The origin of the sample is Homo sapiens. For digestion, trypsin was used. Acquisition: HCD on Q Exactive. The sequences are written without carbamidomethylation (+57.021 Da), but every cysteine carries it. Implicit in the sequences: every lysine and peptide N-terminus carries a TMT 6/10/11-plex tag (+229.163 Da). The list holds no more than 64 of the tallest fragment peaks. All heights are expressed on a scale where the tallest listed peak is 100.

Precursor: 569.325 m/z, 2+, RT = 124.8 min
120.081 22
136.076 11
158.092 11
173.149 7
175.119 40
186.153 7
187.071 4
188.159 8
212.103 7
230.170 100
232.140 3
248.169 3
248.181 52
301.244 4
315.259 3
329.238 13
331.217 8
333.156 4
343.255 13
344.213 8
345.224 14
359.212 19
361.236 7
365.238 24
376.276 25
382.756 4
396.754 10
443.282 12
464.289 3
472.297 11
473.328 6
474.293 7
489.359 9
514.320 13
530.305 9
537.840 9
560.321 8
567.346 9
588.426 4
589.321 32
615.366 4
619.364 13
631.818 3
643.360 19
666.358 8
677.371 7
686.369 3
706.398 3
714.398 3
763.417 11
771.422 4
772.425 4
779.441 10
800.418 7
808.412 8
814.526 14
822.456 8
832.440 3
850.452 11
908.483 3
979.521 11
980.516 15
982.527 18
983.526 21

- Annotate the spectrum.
  F immonium (120.081), y1-17 (158.092), y1 (175.119), intact tag (230.170), a1 (331.217), b1 (359.212), b2 (472.297), prec-18^2 (560.321), b3 (619.364), y6 (666.358), b4 (706.398), b5 (763.417), y7 (779.441), a6 (822.456), b6-18 (832.440), b6 (850.452)

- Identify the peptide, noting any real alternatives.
  EIFSGSLR (0.99)

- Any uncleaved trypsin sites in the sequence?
  There are none.

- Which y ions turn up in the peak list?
  y1, y6 and y7.

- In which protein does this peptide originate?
  Very large A-kinase anchor protein (CRYBG3, Q68DQ2), residues 172 to 179.

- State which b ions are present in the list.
  b1, b2, b3, b4, b5 and b6.